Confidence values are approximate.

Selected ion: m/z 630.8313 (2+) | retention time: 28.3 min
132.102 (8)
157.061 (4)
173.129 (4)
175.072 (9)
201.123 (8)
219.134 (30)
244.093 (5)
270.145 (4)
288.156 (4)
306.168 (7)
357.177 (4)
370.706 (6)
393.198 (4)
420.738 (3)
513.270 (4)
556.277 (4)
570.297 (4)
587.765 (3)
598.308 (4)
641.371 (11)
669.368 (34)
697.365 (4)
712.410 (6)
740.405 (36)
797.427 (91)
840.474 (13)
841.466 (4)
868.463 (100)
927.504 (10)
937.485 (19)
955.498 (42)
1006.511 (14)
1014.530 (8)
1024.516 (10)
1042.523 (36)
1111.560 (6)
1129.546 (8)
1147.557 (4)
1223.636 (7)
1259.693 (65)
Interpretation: RPASTGVAGASSSL
Confidence: 99%
Modified residues: none; Molecular formula: C51H89N17O20; Monoisotopic mass: 1259.6470 Da; Precursor mass error: +0.8 ppm; Matched intensity: 79%; Cleavages seen: 8 of 13; Source protein: Dynactin subunit 1 (DCTN1, Q14203); Organism: Homo sapiens; Order not fixed by the main ion series: R1-G6
Fragment annotation: 132.10 y1, 157.06 int. SS-H2O, 175.07 int. SS, 201.12 y2-H2O, 219.13 y2, 288.16 y3-H2O, 306.17 y3, 357.18 int. PAST, 370.71 b8²⁺, 393.20 y4, 513.27 int. PASTGV, 556.28 b13-H2O²⁺, 570.30 b6, 641.37 a7, 669.37 b7, 712.41 a8, 740.41 b8, 797.43 b9, 840.47 a10, 868.46 b10, 927.50 a11, 937.49 b11-H2O, 955.50 b11, 1014.53 a12, 1024.52 b12-H2O, 1042.52 b12

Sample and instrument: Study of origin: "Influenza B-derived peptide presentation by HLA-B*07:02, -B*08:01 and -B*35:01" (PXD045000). This sample is of Homo sapiens origin. Sample details: strain: C1R.B*07:02; material: B-lymphoblastoid cells; genotype: transfected with HLA-B*07:02; treatment: uninfected; extract: HLA class I peptides immunopurified with W6/32 antibody; fraction: pool 9. Which protease was used? None; the peptides were measured undigested. Note that the instrument was Q Exactive.